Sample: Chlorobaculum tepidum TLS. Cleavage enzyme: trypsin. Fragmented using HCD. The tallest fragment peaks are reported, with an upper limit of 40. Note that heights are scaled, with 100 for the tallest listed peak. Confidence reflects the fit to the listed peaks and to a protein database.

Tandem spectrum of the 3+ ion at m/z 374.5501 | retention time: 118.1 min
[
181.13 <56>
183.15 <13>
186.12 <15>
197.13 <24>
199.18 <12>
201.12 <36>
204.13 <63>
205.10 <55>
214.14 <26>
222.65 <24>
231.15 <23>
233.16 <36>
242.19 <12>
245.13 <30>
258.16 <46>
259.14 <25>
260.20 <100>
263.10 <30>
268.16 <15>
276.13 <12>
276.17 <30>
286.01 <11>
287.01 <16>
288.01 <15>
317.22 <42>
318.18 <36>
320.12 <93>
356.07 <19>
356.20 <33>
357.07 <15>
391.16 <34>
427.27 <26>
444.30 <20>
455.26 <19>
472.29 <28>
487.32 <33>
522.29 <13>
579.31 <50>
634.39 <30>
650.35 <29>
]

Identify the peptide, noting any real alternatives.
KFPVAGFDIK
Posterior probability: 99%

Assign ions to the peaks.
- y2-H2O, 242.19
- b2-H2O, 258.16
- b2-NH3, 259.14
- y2, 260.20
- int PVA, 268.16
- int AGF, 276.13
- b2, 276.17
- int GFD, 320.12
- b3-NH3, 356.20
- int AGFD, 391.16
- a4, 444.30
- b4-NH3, 455.26
- b4, 472.29
- y4, 522.29
- y5, 579.31
- y6, 650.35
Looks chimeric with: IFGLIGK [z=2] - y2 204.13, y3 317.22, b3 318.18, y5 487.32, y6 634.39